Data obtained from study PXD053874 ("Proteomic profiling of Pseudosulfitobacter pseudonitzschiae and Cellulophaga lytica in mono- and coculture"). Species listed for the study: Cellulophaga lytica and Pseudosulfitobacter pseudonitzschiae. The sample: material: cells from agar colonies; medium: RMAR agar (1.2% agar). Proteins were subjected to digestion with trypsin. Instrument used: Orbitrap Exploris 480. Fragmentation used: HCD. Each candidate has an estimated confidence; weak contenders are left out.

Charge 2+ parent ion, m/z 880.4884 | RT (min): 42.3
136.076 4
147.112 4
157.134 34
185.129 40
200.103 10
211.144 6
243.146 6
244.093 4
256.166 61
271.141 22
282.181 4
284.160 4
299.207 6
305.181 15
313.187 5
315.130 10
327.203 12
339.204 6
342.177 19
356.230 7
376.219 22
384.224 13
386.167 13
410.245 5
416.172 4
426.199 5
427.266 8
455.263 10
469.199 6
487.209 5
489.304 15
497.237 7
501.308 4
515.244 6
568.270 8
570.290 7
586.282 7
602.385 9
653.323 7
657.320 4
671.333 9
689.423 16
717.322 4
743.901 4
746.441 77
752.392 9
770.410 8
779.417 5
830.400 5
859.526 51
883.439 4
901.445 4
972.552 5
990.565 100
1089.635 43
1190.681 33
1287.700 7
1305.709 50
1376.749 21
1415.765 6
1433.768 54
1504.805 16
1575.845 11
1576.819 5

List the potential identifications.
AIAAGADTVMLGSLLAGTK (near certain, 99%)

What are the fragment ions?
{"y1+": 147.112, "a2+": 157.134, "b2+": 185.129, "internal-AAG": 200.103, "internal-GAD": 244.093, "b3+": 256.166, "internal-AAGA": 271.141, "a4+": 299.207, "y3+": 305.181, "internal-IAAG": 313.187, "internal-AGAD": 315.130, "b4+": 327.203, "a5+": 356.230, "y4+": 376.219, "b5+": 384.224, "a6+": 427.266, "b6+": 455.263, "y5+": 489.304, "b7+": 570.290, "y6+": 602.385, "b8-H2O+": 653.323, "b8+": 671.333, "y7+": 689.423, "y16-H2O++": 743.901, "y8+": 746.441, "b9-H2O+": 752.392, "b9+": 770.410, "y17-H2O++": 779.417, "y9+": 859.526, "b10-H2O+": 883.439, "b10+": 901.445, "y10-H2O+": 972.552, "y10+": 990.565, "y11+": 1089.635, "y12+": 1190.681, "y13-H2O+": 1287.700, "y13+": 1305.709, "y14+": 1376.749, "y15-H2O+": 1415.765, "y15+": 1433.768, "y16+": 1504.805, "y17+": 1575.845}

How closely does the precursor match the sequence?
Expected m/z 880.4848; deviation +4.1 ppm.